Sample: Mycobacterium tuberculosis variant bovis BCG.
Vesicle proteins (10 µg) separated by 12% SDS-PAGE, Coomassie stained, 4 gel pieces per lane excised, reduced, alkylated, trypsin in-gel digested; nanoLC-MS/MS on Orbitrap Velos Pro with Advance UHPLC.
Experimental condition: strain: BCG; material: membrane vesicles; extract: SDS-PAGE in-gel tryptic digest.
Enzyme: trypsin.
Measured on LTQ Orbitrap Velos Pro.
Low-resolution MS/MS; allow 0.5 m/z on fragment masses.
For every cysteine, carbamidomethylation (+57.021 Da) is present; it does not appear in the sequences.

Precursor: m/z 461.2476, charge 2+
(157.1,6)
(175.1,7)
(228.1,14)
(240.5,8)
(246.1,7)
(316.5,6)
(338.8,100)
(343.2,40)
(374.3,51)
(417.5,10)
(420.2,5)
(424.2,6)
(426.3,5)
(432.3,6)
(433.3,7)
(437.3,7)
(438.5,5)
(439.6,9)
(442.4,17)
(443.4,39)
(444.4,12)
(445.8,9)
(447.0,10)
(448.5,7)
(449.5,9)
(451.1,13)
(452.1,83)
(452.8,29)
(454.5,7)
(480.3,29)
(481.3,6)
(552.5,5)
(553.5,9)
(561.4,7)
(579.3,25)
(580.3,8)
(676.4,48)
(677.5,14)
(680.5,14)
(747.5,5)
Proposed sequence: SSAPVHPAR
Reliability: confident
Calculated mass: 920.4828 Da | Precursor error: -2.3 ppm | Matched intensity: 59% | Backbone bonds with an ion: 2 of 8 | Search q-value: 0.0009 | From protein: Protein translocase subunit SecD (secD, P9WGP1) | Residues: 4-12 | Stretches of unproven order: S1-A3, P4-V5, H6-R9
Assigned peaks:
480.3 → y4
676.4 → y6 +PV
228.1 → b3-H2O
424.2 → b5-H2O
338.8 → y6(2+) or b7(2+)
343.2 → y3 or b4
374.3 → y7(2+) or b8(2+)
579.3 → y5 or b6
452.1 → precursor-H2O(2+)
481.3 → y4 iso1
677.5 → y6 iso1